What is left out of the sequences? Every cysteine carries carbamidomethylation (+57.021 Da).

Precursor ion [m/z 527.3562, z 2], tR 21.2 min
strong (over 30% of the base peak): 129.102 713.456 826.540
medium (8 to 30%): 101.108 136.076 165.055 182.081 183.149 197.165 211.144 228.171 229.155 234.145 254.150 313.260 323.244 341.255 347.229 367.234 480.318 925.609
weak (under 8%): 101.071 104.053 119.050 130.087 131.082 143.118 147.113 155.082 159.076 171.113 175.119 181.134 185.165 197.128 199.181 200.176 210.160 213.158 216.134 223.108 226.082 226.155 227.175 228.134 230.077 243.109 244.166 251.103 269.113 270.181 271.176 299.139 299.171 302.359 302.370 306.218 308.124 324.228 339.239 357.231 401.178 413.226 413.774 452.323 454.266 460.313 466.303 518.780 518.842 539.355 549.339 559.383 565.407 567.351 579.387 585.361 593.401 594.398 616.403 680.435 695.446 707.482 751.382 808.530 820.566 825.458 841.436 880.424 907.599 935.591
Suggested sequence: KVIPGVIISK (confidence 0.99)
PTMs: none
Elemental formula: C50H92N12O12
Mass error: +2.0 ppm
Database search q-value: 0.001
Source protein: Uncharacterized protein (C3928_07205, A0A0C9MJM3)
Organism: Legionella pneumophila
Stretches of unproven order: none
Peak assignments: 147.113 (y1); 234.145 (y2); 347.229 (y3); 460.313 (y4); 559.383 (y5); 616.403 (y6); 713.456 (y7); 357.231 (y7^2); 826.540 (y8); 413.774 (y8^2); 925.609 (y9); 228.171 (b2); 341.255 (b3); 594.398 (b6); 707.482 (b7); 820.566 (b8); 907.599 (b9); 129.102 (y1-H2O); 130.087 (y1-NH3); 216.134 (y2-H2O); 695.446 (y7-H2O); 808.530 (y8-H2O); 210.160 (b2-H2O); 211.144 (b2-NH3); 323.244 (b3-H2O); 324.228 (b3-NH3); 101.108 (a1); 200.176 (a2); 313.260 (a3); 518.842 (precursor-NH3^2); 155.082 (int. PG); 185.165 (int. VI-CO); 199.181 (int. II-CO); 213.158 (int. VI); 227.175 (int. II); 254.150 (int. PGV); 270.181 (int. GVI); 367.234 (int. VIPG); 480.318 (int. PGVII); 567.351 (int. PGVIIS)

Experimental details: Species sampled: Legionella pneumophila. Digestion: trypsin. Instrument used: Q Exactive. Fragmentation used: HCD.